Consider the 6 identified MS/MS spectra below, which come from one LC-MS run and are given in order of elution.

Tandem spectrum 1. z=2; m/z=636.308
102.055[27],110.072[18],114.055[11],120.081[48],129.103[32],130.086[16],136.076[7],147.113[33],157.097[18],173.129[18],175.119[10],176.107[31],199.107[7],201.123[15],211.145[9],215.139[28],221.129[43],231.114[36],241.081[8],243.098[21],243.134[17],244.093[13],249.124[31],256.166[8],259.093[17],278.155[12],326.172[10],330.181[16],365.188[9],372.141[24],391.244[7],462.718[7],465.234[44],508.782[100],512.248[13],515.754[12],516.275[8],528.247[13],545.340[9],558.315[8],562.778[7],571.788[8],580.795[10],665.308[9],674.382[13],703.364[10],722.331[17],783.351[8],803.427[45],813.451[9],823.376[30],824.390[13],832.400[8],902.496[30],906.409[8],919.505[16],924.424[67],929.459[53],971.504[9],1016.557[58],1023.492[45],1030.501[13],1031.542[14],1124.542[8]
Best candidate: FTVTTGHYSMK
Confidence: high
Close rivals: n/a
Mods: none | Intensity explained: 40% | Source protein: Trafficking protein particle complex subunit 10 (TRAPPC10, A0A8V0Y733) | Measured neutral mass: 1270.601 Da
Assigned peaks:
102.055[27] <?>,110.072[18] <imm(H)>,114.055[11] <?>,120.081[48] <imm(F)>,129.103[32] <y1-H2O>,130.086[16] <y1-NH3>,136.076[7] <imm(Y)>,147.113[33] <y1>,157.097[18] <?>,173.129[18] <?>,175.119[10] <?>,176.107[31] <?>,199.107[7] <?>,201.123[15] <?>,211.145[9] <?>,215.139[28] <?>,221.129[43] <a2>,231.114[36] <b2-H2O>,241.081[8] <?>,243.098[21] <?>,243.134[17] <?>,244.093[13] <?>,249.124[31] <b2>,256.166[8] <?>,259.093[17] <?>,278.155[12] <y2>,326.172[10] <?>,330.181[16] <b3-H2O>,365.188[9] <y3>,372.141[24] <?>,391.244[7] <?>,462.718[7] <y8^2>,465.234[44] <?>,508.782[100] <?>,512.248[13] <y9^2>,515.754[12] <?>,516.275[8] <?>,528.247[13] <y4>,545.340[9] <?>,558.315[8] <?>,562.778[7] <y10^2>,571.788[8] <?>,580.795[10] <?>,665.308[9] <y5>,674.382[13] <?>,703.364[10] <?>,722.331[17] <y6>,783.351[8] <?>,803.427[45] <?>,813.451[9] <?>,823.376[30] <y7>,824.390[13] <?>,832.400[8] <?>,902.496[30] <?>,906.409[8] <y8-H2O>,919.505[16] <?>,924.424[67] <y8>,929.459[53] <?>,971.504[9] <?>,1016.557[58] <?>,1023.492[45] <y9>,1030.501[13] <?>,1031.542[14] <?>,1124.542[8] <y10>

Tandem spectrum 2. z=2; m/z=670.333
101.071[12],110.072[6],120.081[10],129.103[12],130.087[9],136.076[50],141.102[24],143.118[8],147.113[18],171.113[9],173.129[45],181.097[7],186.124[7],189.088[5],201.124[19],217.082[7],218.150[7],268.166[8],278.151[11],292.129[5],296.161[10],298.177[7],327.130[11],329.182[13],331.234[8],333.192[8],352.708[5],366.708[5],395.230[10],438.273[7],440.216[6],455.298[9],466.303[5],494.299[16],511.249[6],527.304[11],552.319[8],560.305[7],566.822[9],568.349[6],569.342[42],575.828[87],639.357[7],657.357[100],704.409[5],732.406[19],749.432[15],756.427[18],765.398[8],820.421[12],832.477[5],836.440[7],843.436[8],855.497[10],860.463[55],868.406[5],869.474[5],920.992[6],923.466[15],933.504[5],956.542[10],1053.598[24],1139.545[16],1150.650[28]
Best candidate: SLSESASTMLWK
Confidence: high
Close rivals: n/a
Mods: none | Intensity explained: 16% | Source protein: SECIS binding protein 2 like (SECISBP2L, A0A8V0ZC12) | Measured neutral mass: 1338.651 Da
Assigned peaks:
101.071[12] <?>,110.072[6] <?>,120.081[10] <?>,129.103[12] <y1-H2O>,130.087[9] <y1-NH3>,136.076[50] <?>,141.102[24] <?>,143.118[8] <?>,147.113[18] <y1>,171.113[9] <?>,173.129[45] <a2>,181.097[7] <?>,186.124[7] <?>,189.088[5] <?>,201.124[19] <b2>,217.082[7] <?>,218.150[7] <?>,268.166[8] <?>,278.151[11] <?>,292.129[5] <?>,296.161[10] <?>,298.177[7] <?>,327.130[11] <?>,329.182[13] <?>,331.234[8] <?>,333.192[8] <y2>,352.708[5] <?>,366.708[5] <?>,395.230[10] <?>,438.273[7] <?>,440.216[6] <?>,455.298[9] <?>,466.303[5] <?>,494.299[16] <?>,511.249[6] <?>,527.304[11] <?>,552.319[8] <?>,560.305[7] <?>,566.822[9] <?>,568.349[6] <?>,569.342[42] <?>,575.828[87] <?>,639.357[7] <?>,657.357[100] <?>,704.409[5] <?>,732.406[19] <?>,749.432[15] <?>,756.427[18] <?>,765.398[8] <y6>,820.421[12] <?>,832.477[5] <?>,836.440[7] <y7>,843.436[8] <?>,855.497[10] <?>,860.463[55] <?>,868.406[5] <?>,869.474[5] <?>,920.992[6] <?>,923.466[15] <y8>,933.504[5] <?>,956.542[10] <?>,1053.598[24] <?>,1139.545[16] <y10>,1150.650[28] <?>

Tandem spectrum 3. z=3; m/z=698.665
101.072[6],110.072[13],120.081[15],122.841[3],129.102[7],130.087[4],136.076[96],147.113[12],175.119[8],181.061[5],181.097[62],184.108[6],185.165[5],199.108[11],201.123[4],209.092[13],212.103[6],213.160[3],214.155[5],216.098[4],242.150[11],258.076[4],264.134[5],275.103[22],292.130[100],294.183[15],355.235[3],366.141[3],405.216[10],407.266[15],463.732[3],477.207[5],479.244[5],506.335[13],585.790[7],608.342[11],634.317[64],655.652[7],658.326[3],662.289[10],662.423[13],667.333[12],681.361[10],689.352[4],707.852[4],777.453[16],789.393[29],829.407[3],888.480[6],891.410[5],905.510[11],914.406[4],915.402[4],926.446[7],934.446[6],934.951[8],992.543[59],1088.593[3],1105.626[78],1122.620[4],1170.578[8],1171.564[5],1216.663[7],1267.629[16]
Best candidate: EPPNGNAFPPFHPGTMLDR
Confidence: fairly high
Close rivals: n/a
Mods: none | Intensity explained: 26% | Measured neutral mass: 2092.973 Da
Assigned peaks:
101.072[6] <?>,110.072[13] <imm(H)>,120.081[15] <imm(F)>,122.841[3] <?>,129.102[7] <?>,130.087[4] <?>,136.076[96] <?>,147.113[12] <?>,175.119[8] <y1>,181.061[5] <?>,181.097[62] <?>,184.108[6] <?>,185.165[5] <?>,199.108[11] <a2>,201.123[4] <?>,209.092[13] <b2-H2O>,212.103[6] <?>,213.160[3] <?>,214.155[5] <?>,216.098[4] <?>,242.150[11] <?>,258.076[4] <?>,264.134[5] <?>,275.103[22] <?>,292.130[100] <?>,294.183[15] <?>,355.235[3] <?>,366.141[3] <?>,405.216[10] <?>,407.266[15] <?>,463.732[3] <y8^2>,477.207[5] <b5-H2O>,479.244[5] <internal PPFH>,506.335[13] <?>,585.790[7] <y10^2>,608.342[11] <?>,634.317[64] <y11^2>,655.652[7] <y18^3>,658.326[3] <?>,662.289[10] <b7-H2O>,662.423[13] <?>,667.333[12] <?>,681.361[10] <?>,689.352[4] <?>,707.852[4] <y12^2>,777.453[16] <?>,789.393[29] <y7>,829.407[3] <?>,888.480[6] <?>,891.410[5] <?>,905.510[11] <?>,914.406[4] <?>,915.402[4] <?>,926.446[7] <y8>,934.446[6] <y17^2>,934.951[8] <y17^2 isotope>,992.543[59] <?>,1088.593[3] <?>,1105.626[78] <?>,1122.620[4] <?>,1170.578[8] <y10>,1171.564[5] <?>,1216.663[7] <?>,1267.629[16] <y11>
Likely interfering peptide: YQLSQDGVVLFK, 2+, precursor 698.87. Ions: y1 147.113, b2 292.130, y2 294.183, b3 405.216, y3 407.266, y4 506.335, y6 662.423, y7 777.453, y8 905.510, y9 992.543, y10 1105.626

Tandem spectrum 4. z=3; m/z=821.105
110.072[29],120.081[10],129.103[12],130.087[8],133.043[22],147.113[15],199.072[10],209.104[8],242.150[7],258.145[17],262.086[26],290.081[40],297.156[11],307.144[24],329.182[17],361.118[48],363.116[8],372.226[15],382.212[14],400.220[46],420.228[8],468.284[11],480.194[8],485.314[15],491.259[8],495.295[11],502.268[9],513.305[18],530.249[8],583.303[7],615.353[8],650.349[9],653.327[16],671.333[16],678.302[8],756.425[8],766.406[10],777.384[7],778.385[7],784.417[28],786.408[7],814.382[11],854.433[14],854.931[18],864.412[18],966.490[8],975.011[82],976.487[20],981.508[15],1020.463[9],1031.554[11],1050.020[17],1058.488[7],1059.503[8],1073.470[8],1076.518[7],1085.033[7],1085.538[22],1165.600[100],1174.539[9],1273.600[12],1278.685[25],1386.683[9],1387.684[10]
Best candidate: SGLAALPGAASSSILPSPEQHITTR
Confidence: fairly high
Close rivals: n/a
Mods: none | Intensity explained: 42% | Source protein: TELO2-interacting protein 1 homolog (TTI1, A0A8V0YT54) | Measured neutral mass: 2460.293 Da
Assigned peaks:
110.072[29] <imm(H)>,120.081[10] <?>,129.103[12] <?>,130.087[8] <?>,133.043[22] <?>,147.113[15] <?>,199.072[10] <?>,209.104[8] <?>,242.150[7] <internal GLA>,258.145[17] <b3>,262.086[26] <?>,290.081[40] <?>,297.156[11] <internal PGAA>,307.144[24] <?>,329.182[17] <b4>,361.118[48] <?>,363.116[8] <?>,372.226[15] <a5>,382.212[14] <b5-H2O>,400.220[46] <b5>,420.228[8] <?>,468.284[11] <?>,480.194[8] <?>,485.314[15] <?>,491.259[8] <y8^2>,495.295[11] <b6-H2O>,502.268[9] <?>,513.305[18] <b6>,530.249[8] <?>,583.303[7] <y10^2>,615.353[8] <?>,650.349[9] <?>,653.327[16] <?>,671.333[16] <?>,678.302[8] <?>,756.425[8] <?>,766.406[10] <?>,777.384[7] <?>,778.385[7] <?>,784.417[28] <?>,786.408[7] <?>,814.382[11] <?>,854.433[14] <?>,854.931[18] <?>,864.412[18] <?>,966.490[8] <y19-NH3^2>,975.011[82] <y19^2>,976.487[20] <?>,981.508[15] <y8>,1020.463[9] <?>,1031.554[11] <y20^2>,1050.020[17] <?>,1058.488[7] <?>,1059.503[8] <?>,1073.470[8] <?>,1076.518[7] <?>,1085.033[7] <?>,1085.538[22] <?>,1165.600[100] <y10>,1174.539[9] <?>,1273.600[12] <?>,1278.685[25] <y11>,1386.683[9] <?>,1387.684[10] <?>
Likely interfering peptide: C[Carbamidomethyl]EAFGWHAIIVDGHSVEELC[Carbamidomethyl]K, 3+, precursor 819.71. Ions: y1 147.113, b2 290.081, y2 307.144, b3 361.118, y3 420.228, y6 777.384, y7 864.412

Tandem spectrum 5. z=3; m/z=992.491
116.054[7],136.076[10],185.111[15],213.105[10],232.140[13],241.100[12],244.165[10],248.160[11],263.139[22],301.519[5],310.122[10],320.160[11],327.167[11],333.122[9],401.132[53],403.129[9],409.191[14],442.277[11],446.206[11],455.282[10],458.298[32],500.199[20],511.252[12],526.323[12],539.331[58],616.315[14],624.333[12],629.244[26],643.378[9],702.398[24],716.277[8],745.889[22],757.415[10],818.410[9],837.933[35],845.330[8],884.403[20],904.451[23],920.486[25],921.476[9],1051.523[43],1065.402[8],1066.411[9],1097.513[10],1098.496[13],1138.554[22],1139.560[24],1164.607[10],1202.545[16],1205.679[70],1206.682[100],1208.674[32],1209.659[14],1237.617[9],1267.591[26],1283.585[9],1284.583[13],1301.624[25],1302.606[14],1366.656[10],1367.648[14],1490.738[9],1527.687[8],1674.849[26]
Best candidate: M[Oxidation]GQLGLGNQTDAVPSPTQIMYNGQPITK
Confidence: fairly high
Close rivals: n/a
Mods: oxidation on M1 | Intensity explained: 35% | Measured neutral mass: 2974.451 Da
Assigned peaks:
116.054[7] <?>,136.076[10] <imm(Y)>,185.111[15] <?>,213.105[10] <?>,232.140[13] <?>,241.100[12] <?>,244.165[10] <?>,248.160[11] <y2>,263.139[22] <?>,301.519[5] <?>,310.122[10] <?>,320.160[11] <?>,327.167[11] <internal PTQ>,333.122[9] <b3>,401.132[53] <?>,403.129[9] <?>,409.191[14] <?>,442.277[11] <?>,446.206[11] <b4>,455.282[10] <?>,458.298[32] <y4>,500.199[20] <?>,511.252[12] <internal PSPTQ>,526.323[12] <?>,539.331[58] <?>,616.315[14] <b6>,624.333[12] <internal PSPTQI>,629.244[26] <?>,643.378[9] <y6>,702.398[24] <?>,716.277[8] <?>,745.889[22] <y13^2>,757.415[10] <y7>,818.410[9] <?>,837.933[35] <y15^2>,845.330[8] <?>,884.403[20] <?>,904.451[23] <?>,920.486[25] <y8>,921.476[9] <?>,1051.523[43] <y9>,1065.402[8] <?>,1066.411[9] <?>,1097.513[10] <?>,1098.496[13] <?>,1138.554[22] <b12-CH4SO>,1139.560[24] <b12-CH4SO isotope>,1164.607[10] <y10>,1202.545[16] <b12>,1205.679[70] <?>,1206.682[100] <?>,1208.674[32] <?>,1209.659[14] <?>,1237.617[9] <b13-CH4SO>,1267.591[26] <?>,1283.585[9] <b13-H2O>,1284.583[13] <b13-NH3>,1301.624[25] <b13>,1302.606[14] <?>,1366.656[10] <?>,1367.648[14] <?>,1490.738[9] <?>,1527.687[8] <?>,1674.849[26] <y15>

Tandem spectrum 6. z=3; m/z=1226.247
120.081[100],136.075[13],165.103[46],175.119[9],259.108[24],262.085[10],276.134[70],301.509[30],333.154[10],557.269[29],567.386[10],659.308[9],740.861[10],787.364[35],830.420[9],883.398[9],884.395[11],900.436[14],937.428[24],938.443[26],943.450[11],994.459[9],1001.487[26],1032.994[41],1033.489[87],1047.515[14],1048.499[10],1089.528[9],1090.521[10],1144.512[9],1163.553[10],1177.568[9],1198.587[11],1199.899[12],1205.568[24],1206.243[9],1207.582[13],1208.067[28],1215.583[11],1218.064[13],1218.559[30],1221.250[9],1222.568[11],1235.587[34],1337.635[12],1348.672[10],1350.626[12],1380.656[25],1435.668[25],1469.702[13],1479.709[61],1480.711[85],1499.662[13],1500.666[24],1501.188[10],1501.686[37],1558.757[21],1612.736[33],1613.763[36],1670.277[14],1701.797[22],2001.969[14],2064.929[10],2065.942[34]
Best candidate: FQGTELDQGLESGHIPGAVNM[Oxidation]PFSTFLTESGHEK
Confidence: fairly high
Close rivals: n/a
Mods: oxidation on M21 | Intensity explained: 55% | Source protein: Thiosulfate sulfurtransferase (TST, P25324) | Measured neutral mass: 3675.719 Da
Assigned peaks:
120.081[100] <imm(F)>,136.075[13] <?>,165.103[46] <?>,175.119[9] <?>,259.108[24] <b2-NH3>,262.085[10] <internal NM[Oxidation]>,276.134[70] <b2>,301.509[30] <?>,333.154[10] <b3>,557.269[29] <y5>,567.386[10] <?>,659.308[9] <b6-NH3>,740.861[10] <?>,787.364[35] <y7>,830.420[9] <?>,883.398[9] <?>,884.395[11] <?>,900.436[14] <y8>,937.428[24] <?>,938.443[26] <?>,943.450[11] <?>,994.459[9] <?>,1001.487[26] <?>,1032.994[41] <y19^2>,1033.489[87] <y19^2 isotope>,1047.515[14] <y9>,1048.499[10] <?>,1089.528[9] <b10>,1090.521[10] <b21-H2O^2>,1144.512[9] <?>,1163.553[10] <?>,1177.568[9] <y22-H2O^2>,1198.587[11] <?>,1199.899[12] <?>,1205.568[24] <?>,1206.243[9] <?>,1207.582[13] <?>,1208.067[28] <?>,1215.583[11] <?>,1218.064[13] <?>,1218.559[30] <b11>,1221.250[9] <?>,1222.568[11] <?>,1235.587[34] <y11>,1337.635[12] <?>,1348.672[10] <?>,1350.626[12] <?>,1380.656[25] <b26-NH3^2>,1435.668[25] <?>,1469.702[13] <?>,1479.709[61] <y13>,1480.711[85] <y13 isotope>,1499.662[13] <b14>,1500.666[24] <?>,1501.188[10] <y28^2>,1501.686[37] <?>,1558.757[21] <?>,1612.736[33] <b15>,1613.763[36] <y30-NH3^2>,1670.277[14] <?>,1701.797[22] <?>,2001.969[14] <?>,2064.929[10] <y19>,2065.942[34] <?>

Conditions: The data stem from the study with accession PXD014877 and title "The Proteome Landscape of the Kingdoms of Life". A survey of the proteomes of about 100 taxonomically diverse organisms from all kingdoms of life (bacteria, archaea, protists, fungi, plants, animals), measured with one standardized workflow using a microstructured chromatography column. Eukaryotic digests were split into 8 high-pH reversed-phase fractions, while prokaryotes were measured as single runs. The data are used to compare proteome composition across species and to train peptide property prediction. Conditions of this sample: organism: Gallus gallus; fraction: high-pH fraction 7. The protein sample was treated with trypsin for digestion. Instrument: Q Exactive (fragmentation by HCD).